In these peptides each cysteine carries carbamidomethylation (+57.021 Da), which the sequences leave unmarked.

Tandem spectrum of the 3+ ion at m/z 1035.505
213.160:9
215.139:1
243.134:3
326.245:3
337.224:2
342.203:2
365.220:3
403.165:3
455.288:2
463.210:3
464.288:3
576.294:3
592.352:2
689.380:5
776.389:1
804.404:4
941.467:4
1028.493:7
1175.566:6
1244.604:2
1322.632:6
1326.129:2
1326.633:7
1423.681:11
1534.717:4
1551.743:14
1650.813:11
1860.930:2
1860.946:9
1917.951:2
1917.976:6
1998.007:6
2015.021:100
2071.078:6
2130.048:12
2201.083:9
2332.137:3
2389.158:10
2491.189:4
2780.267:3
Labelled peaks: y3 = 463.210, y4 = 576.294, y5 = 689.380, y6 = 804.404, y7 = 941.467, y8 = 1028.493, y9 = 1175.566, y10 = 1322.632, y11 = 1423.681, y12 = 1551.743, y13 = 1650.813, y15 = 1860.946, y16 = 1917.976, y17 = 2015.021, y18 = 2130.048, y19 = 2201.083, y20 = 2332.137, y21 = 2389.158, b2 = 213.160, b3 = 326.245, b4 = 455.288, y12-NH3 = 1534.717, y17-NH3 = 1998.007, int(IE-CO) = 215.139, int(IE) = 243.134, int(VIE) = 342.203, int(PGPI) = 365.220, int(IEC) = 403.165, int(PGPIV) = 464.288
ID: LVIECTGMADPGPIVQTFFSHDILCQR (0.99)
Modified residues: only the fixed ones
Share of listed intensity explained: 89%
Backbone bonds with an ion: 21 of 26
From protein: GTPase (yjiA, A0A7H8U9A2)
Location: 94-120
Measured neutral mass: 3103.493 Da
Order not fixed by the main ion series: L1-V2, C5-T6, P13-I14, C25-R27

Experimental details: Origin (species): Enterobacter cloacae. Sample conditions: strain: ATCC 23355; material: cell lysate; extract: streptavidin enrichment of click-labelled proteins. The sample was digested using trypsin. Measured on Q Exactive Plus. Peaks come from MaxQuant's processed lists, in which most multiply charged fragments are given as 1+.